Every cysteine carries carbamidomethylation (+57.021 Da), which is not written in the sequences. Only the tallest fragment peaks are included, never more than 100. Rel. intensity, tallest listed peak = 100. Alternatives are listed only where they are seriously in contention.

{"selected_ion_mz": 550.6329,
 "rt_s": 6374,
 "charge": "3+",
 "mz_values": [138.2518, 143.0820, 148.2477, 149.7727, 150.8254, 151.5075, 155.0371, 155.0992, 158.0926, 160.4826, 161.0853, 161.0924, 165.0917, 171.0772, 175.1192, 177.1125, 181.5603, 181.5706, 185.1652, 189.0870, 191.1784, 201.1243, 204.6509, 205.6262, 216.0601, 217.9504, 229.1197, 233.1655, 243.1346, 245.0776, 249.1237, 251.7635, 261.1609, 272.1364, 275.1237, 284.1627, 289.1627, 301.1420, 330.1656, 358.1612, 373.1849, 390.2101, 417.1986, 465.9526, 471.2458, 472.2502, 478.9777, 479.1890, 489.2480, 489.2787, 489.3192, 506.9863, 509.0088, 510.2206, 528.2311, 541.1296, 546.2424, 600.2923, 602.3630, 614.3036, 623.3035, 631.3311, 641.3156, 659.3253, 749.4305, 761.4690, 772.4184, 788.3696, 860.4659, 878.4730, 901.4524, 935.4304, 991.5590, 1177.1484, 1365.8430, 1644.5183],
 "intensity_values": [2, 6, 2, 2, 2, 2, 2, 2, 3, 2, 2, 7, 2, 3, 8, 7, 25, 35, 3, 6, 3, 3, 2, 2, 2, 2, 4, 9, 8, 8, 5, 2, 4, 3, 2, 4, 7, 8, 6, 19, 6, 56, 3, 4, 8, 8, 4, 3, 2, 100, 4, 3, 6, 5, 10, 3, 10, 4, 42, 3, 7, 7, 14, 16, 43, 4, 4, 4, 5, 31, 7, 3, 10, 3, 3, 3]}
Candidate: STLDELIEFLVTNR, probability 99%
Modifications: none | Theoretical neutral mass: 1648.8672 Da | Share of listed intensity explained: 71% | Measured neutral mass: 1648.877 Da
Peaks accounted for: {"175.1192": "y1", "289.1627": "y2", "390.2101": "y3", "489.2787": "y4", "602.3630": "y5", "749.4305": "y6", "878.4730": "y7", "991.5590": "y8", "189.0870": "b2", "417.1986": "b4", "546.2424": "b5", "659.3253": "b6", "901.4524": "b8", "158.0926": "y1-NH3", "272.1364": "y2-NH3", "373.1849": "y3-NH3", "472.2502": "y4-NH3", "860.4659": "y7-H2O", "171.0772": "b2-H2O", "284.1627": "b3-H2O", "528.2311": "b5-H2O", "641.3156": "b6-H2O", "161.0924": "a2", "631.3311": "a6", "201.1243": "VT internal", "229.1197": "LD internal", "233.1655": "FL-CO internal", "243.1346": "EL internal", "245.0776": "DE internal", "261.1609": "FL internal", "330.1656": "TLD internal", "358.1612": "LDE internal", "471.2458": "LDEL internal"}

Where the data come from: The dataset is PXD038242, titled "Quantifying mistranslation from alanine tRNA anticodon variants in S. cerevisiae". Source organism: Saccharomyces cerevisiae. The sample: material: cells; medium: medium lacking leucine and uracil. Proteins were subjected to digestion with trypsin. Instrument: Orbitrap Eclipse, HCD.